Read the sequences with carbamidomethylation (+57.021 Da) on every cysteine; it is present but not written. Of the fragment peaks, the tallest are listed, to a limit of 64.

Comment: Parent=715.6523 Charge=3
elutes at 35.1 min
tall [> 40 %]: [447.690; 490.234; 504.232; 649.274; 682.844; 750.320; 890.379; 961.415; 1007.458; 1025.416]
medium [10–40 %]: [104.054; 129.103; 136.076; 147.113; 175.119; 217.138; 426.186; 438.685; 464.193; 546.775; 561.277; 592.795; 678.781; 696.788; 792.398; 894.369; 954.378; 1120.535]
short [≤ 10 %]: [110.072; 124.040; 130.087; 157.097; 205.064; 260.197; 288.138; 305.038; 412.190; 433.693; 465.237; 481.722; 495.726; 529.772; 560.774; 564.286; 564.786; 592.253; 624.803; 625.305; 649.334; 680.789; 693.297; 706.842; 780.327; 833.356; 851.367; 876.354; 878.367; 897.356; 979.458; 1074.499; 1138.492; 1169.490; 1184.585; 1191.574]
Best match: GVMMHHSNLIAGM(+15.99)TGQCER
Assignment confidence: very high
Formula: C85H141N29O28S4
Taxon: Homo sapiens
Precursor neutral mass: 2143.935 Da
Fragment annotation:
y1 175.119
y3 464.193
y4 592.253
y5 649.274
y6 750.320
y7 897.356
y8 954.378
y9 1025.416
y10 1138.492
b2 157.097
b3 288.138
b6 693.297
b7 780.327
b8 894.369
b8(2+) 447.690
b9 1007.458
b9(2+) 504.232
b10 1120.535
b10(2+) 560.774
b11 1191.574
b12(2+) 624.803
y7-64 833.356
y8-64 890.379
y9-64 961.415
y10-64 1074.499
b8-18 876.354
b8-18(2+) 438.685
a2 129.103
a9 979.458
int. GM(+15.99) 205.064
Imm-M 104.054
Imm-H 110.072
b10(2+) 13C 561.277

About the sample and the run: Species: Homo sapiens. Experimental condition: material: kidney tissue; method: LC-MS/MS, Q Exactive HF. The enzyme used for digestion was trypsin. Fragmented by HCD.